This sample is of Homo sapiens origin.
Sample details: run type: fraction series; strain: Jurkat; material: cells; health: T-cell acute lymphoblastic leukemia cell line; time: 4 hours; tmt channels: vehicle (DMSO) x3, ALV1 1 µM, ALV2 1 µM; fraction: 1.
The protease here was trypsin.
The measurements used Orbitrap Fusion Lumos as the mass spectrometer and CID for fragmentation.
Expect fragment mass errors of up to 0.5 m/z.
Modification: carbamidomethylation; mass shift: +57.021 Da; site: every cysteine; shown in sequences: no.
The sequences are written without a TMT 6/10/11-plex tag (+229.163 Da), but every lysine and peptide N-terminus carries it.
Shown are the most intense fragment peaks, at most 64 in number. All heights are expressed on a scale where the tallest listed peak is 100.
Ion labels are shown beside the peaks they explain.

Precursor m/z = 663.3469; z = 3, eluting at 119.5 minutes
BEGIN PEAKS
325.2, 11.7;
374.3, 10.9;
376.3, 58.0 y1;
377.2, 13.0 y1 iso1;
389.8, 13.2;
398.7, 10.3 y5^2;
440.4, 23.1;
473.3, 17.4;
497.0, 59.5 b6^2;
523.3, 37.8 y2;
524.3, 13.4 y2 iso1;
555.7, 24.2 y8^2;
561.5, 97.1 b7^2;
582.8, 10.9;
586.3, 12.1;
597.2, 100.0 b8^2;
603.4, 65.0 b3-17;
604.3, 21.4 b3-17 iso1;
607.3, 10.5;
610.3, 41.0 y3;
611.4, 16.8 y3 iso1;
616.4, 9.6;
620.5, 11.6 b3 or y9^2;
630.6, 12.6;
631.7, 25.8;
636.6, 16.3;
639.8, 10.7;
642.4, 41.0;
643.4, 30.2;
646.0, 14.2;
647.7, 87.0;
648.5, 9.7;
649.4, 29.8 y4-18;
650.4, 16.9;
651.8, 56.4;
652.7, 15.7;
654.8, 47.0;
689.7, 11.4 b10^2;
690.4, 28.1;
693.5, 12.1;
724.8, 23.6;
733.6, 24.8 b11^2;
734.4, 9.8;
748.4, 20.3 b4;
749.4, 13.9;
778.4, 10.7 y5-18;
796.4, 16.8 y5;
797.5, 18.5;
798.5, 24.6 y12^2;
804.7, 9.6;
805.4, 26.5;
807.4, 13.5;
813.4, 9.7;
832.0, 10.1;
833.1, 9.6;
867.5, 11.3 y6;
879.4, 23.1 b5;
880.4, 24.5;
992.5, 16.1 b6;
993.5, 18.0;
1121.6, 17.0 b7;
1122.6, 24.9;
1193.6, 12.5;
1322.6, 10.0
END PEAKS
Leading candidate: YNLQMLEAEGSM[Oxidation]K
Reliability: 99%
Calculated monoisotopic mass: 1987.0160 Da
Matched intensity: 50%
Bonds covered: 9 of 12
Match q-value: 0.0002